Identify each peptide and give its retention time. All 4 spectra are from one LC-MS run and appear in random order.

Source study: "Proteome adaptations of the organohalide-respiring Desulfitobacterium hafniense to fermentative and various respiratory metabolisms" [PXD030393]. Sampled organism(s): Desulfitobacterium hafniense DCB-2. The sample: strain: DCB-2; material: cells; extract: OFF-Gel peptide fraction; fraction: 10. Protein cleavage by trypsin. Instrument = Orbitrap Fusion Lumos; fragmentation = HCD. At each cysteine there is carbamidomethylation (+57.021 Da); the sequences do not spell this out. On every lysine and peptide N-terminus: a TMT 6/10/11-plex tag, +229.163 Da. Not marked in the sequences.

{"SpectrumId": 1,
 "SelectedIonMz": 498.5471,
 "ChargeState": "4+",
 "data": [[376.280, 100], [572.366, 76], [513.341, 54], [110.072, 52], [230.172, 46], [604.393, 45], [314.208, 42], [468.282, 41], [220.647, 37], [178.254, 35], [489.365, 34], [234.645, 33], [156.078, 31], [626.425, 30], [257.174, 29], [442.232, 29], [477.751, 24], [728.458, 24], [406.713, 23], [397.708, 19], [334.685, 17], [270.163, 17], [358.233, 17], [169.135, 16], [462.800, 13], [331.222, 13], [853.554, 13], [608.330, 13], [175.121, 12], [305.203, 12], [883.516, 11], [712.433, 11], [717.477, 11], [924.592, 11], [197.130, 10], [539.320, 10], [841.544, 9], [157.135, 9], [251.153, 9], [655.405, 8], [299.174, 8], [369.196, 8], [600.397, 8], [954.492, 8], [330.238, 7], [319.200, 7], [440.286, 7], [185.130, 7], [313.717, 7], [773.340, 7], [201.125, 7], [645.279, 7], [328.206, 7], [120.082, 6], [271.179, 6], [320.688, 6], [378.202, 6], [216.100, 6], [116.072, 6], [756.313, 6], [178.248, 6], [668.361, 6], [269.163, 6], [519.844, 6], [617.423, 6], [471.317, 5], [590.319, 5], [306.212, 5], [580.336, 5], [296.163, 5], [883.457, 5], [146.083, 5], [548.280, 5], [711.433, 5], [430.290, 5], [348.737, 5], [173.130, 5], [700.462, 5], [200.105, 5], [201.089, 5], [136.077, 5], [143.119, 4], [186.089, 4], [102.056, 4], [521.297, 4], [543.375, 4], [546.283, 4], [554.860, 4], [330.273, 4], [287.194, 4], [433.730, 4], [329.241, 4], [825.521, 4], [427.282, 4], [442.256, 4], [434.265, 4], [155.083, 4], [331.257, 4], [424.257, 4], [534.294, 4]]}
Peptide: THAESGAALAGGILHK - 0.99
Ions assigned: immonium E 102.056 | immonium H 110.072 | internal AL-CO 157.135 | internal AL 185.130 | internal AGG 186.089 | internal GAA 200.105 | internal AE 201.089 | internal SGA 216.100 | intact tag 230.172 | b2²⁺ 234.645 | internal LH 251.153 | y2²⁺ 257.174 | b3²⁺ 270.163 | internal LAGG 299.174 | y3-NH3²⁺ 305.203 | y3²⁺ 313.717 | b1 331.222 | b4²⁺ 334.685 | b5-H2O²⁺ 369.196 | y1 376.280 | b5²⁺ 378.202 | b6-H2O²⁺ 397.708 | b6²⁺ 406.713 | y6²⁺ 427.282 | a2 440.286 | b7²⁺ 442.232 | y7²⁺ 462.800 | b2 468.282 | b8²⁺ 477.751 | y2 513.341 | b9²⁺ 534.294 | b3 539.320 | y9²⁺ 554.860 | y3 626.425 | b4 668.361 | y6 853.554 | b7 883.457 | y7 924.592 | b8 954.492
Recorded at 74.0 min

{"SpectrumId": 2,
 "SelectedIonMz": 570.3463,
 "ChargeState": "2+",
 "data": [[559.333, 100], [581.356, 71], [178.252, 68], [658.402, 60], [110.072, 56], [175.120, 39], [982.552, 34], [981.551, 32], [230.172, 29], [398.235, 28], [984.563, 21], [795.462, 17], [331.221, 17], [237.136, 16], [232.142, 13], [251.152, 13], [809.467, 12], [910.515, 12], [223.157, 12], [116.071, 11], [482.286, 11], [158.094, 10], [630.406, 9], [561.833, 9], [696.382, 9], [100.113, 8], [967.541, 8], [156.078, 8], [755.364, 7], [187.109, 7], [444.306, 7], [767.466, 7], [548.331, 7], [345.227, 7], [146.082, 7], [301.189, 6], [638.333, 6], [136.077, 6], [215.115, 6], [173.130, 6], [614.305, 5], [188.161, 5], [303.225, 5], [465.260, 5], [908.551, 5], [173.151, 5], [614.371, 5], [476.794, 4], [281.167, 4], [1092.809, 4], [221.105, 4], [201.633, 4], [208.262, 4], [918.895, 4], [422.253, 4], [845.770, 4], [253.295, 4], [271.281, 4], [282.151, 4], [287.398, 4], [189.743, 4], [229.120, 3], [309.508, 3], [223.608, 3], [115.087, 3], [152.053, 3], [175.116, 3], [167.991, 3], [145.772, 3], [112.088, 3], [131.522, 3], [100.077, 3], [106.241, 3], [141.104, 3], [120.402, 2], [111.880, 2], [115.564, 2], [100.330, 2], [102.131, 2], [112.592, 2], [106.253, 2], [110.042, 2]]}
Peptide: TLDVHIGR - 0.99
Ions assigned: immonium H 110.072 | immonium R-NH3 112.088 | y1-NH3 158.094 | y1 175.120 | y2-NH3 215.115 | internal HI-CO 223.157 | internal LD 229.120 | intact tag 230.172 | y2 232.142 | internal VH 237.136 | internal HI 251.152 | a1 303.225 | b1 331.221 | y3 345.227 | b5²⁺ 398.235 | b2 444.306 | y4-NH3 465.260 | y4 482.286 | b3 559.333 | prec-NH3²⁺ 561.833 | y5 581.356 | a4 630.406 | b4 658.402 | y6 696.382 | a5 767.466 | b5 795.462 | y7 809.467 | b6 908.551
Recorded at 70.1 min

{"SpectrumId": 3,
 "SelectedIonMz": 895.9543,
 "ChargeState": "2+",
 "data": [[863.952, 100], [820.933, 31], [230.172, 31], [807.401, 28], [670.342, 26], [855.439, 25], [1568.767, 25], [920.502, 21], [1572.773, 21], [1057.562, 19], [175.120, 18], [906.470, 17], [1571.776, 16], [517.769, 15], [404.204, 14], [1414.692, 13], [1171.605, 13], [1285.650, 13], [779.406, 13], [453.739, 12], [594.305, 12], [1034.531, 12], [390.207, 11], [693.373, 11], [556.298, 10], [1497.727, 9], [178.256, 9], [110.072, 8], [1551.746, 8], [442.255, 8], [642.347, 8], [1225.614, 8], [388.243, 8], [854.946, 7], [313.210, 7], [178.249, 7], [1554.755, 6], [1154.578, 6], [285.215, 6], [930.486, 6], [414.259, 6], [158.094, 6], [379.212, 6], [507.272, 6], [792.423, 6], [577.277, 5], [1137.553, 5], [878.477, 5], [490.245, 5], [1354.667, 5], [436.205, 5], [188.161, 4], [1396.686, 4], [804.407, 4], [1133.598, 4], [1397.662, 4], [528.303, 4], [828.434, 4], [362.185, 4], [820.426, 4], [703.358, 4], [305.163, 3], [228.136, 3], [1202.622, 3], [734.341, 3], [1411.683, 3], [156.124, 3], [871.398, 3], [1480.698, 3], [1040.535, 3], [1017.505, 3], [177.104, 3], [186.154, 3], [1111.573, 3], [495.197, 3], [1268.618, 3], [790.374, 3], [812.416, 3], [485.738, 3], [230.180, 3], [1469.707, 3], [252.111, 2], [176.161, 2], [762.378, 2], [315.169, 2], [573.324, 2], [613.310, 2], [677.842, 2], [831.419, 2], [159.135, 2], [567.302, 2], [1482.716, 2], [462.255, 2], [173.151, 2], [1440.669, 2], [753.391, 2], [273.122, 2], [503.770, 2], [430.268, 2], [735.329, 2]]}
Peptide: M(+15.99)ENNHVQVSQGFR - 0.99
Ions assigned: immonium H 110.072 | y1-NH3 158.094 | y1 175.120 | intact tag 230.172 | internal SQG 273.122 | y2-NH3 305.163 | internal QVS 315.169 | y3-NH3 362.185 | y3 379.212 | b2-CH4SO 442.255 | b6²⁺ 485.738 | y4-NH3 490.245 | internal ENNH 495.197 | y4 507.272 | b3-CH4SO 556.298 | y5-NH3 577.277 | y5 594.305 | b4-CH4SO 670.342 | y6 693.373 | b4 734.341 | y7-NH3 804.407 | b5-CH4SO 807.401 | prec-CH4SO²⁺ 863.952 | b5 871.398 | b6-CH4SO 906.470 | y8 920.502 | b7-CH4SO 1034.531 | y9-NH3 1040.535 | y9 1057.562 | b8-CH4SO 1133.598 | y10-NH3 1154.578 | y10 1171.605 | y11-NH3 1268.618 | y11 1285.650 | y12-H2O 1396.686 | y12-NH3 1397.662 | y12 1414.692 | b11 1469.707
Recorded at 54.3 min

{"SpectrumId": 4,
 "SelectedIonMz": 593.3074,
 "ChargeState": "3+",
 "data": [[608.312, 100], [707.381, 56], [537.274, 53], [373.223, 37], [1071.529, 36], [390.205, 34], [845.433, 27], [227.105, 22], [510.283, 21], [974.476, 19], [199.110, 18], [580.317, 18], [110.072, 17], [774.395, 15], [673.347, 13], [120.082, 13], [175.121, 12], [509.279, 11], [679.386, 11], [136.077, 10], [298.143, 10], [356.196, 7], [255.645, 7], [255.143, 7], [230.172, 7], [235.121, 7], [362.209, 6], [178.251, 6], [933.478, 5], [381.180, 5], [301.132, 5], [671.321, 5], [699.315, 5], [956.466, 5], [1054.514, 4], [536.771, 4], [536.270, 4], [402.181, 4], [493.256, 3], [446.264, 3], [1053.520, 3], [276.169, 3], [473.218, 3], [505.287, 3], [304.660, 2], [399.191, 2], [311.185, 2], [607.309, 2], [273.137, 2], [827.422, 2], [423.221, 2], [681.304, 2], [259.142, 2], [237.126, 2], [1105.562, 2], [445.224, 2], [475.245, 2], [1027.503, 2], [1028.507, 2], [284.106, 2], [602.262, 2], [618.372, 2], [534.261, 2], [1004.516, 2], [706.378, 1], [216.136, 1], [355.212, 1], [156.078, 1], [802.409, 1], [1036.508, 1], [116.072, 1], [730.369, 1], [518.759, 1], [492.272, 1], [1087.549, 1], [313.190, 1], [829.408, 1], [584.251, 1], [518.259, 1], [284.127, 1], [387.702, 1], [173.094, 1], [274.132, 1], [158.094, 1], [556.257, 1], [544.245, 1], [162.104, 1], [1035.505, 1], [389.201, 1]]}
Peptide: CFAVPEATYHPTR - 0.99
Ions assigned: immonium H 110.072 | immonium F 120.082 | immonium Y 136.077 | y1-NH3 158.094 | internal AT 173.094 | y1 175.121 | internal PT 199.110 | internal PE 227.105 | intact tag 230.172 | internal HP 235.121 | y4²⁺ 255.645 | y2-NH3 259.142 | internal YH-CO 273.137 | y2 276.169 | internal PEA 298.143 | internal YH 301.132 | y3-H2O 355.212 | y3-NH3 356.196 | a1 362.209 | y3 373.223 | y6²⁺ 387.702 | b1 390.205 | internal PEAT 399.191 | internal TYH 402.181 | y7²⁺ 423.221 | internal ATYH 473.218 | y4-H2O 492.272 | y4-NH3 493.256 | a2 509.279 | y4 510.283 | y9²⁺ 536.270 | y9²⁺ iso1 536.771 | b2 537.274 | a3 580.317 | b3 608.312 | y5 673.347 | a4 679.386 | internal PEATYH 699.315 | b4 707.381 | y6 774.395 | y7-H2O 827.422 | y7 845.433 | b6 933.478 | y8-H2O 956.466 | y8 974.476 | b7 1004.516 | y9-H2O 1053.520 | y9-NH3 1054.514 | y9 1071.529 | b8-H2O 1087.549 | b8 1105.562
Recorded at 74.7 min